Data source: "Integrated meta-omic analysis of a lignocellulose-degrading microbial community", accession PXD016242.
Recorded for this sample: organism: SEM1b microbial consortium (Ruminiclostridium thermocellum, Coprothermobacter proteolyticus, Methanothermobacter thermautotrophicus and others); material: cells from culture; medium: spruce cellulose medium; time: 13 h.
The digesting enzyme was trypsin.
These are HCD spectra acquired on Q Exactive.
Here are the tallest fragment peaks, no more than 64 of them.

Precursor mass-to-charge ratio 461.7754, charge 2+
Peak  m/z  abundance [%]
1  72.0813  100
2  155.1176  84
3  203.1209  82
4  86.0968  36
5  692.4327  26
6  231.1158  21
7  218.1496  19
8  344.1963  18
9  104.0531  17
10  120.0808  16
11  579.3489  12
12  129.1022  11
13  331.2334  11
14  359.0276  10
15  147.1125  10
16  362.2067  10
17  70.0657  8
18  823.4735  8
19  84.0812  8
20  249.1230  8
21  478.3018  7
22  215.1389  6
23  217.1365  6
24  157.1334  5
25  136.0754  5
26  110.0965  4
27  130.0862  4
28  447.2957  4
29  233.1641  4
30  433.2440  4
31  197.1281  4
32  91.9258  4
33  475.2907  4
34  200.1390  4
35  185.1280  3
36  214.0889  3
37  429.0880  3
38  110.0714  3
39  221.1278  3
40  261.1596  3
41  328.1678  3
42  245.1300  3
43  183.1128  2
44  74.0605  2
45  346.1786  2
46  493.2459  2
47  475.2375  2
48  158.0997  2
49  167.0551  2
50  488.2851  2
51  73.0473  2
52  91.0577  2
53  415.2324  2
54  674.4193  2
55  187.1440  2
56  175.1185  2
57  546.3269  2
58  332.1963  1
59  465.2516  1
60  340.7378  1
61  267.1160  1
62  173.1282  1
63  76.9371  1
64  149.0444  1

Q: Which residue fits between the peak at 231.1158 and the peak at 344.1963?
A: The gap is 113.0805, which matches leucine or isoleucine (L/I), residue mass 113.0841.

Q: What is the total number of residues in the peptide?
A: The peptide has 8 residues.

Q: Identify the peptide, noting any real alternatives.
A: VMLTFIAK (firm, 99%)

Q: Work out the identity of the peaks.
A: 72.08 is imm. V, 74.06 is imm. T, 84.08 is imm. K-NH3, 86.10 is imm. L/I, 104.05 is imm. M, 120.08 is imm. F, 129.10 is y1-H2O, 130.09 is y1-NH3, 147.11 is y1, 157.13 is internal IA-CO, 185.13 is internal IA, 187.14 is internal LT-CO, 197.13 is internal LT-H2O, 200.14 is y2-H2O, 203.12 is a2, 215.14 is internal LT, 217.14 is internal ML-CO, 218.15 is y2, 221.13 is internal TF-CO, 231.12 is b2, 233.16 is internal FI-CO, 245.13 is internal ML, 249.12 is internal TF, 261.16 is internal FI, 328.17 is internal MLT-H2O, 331.23 is y3, 332.20 is internal FIA, 344.20 is b3, 346.18 is internal MLT, 362.21 is internal LTF, 433.24 is internal TFIA, 475.29 is internal LTFI, 478.30 is y4, 493.25 is internal MLTF, 579.35 is y5, 674.42 is y6-H2O, 692.43 is y6, 823.47 is y7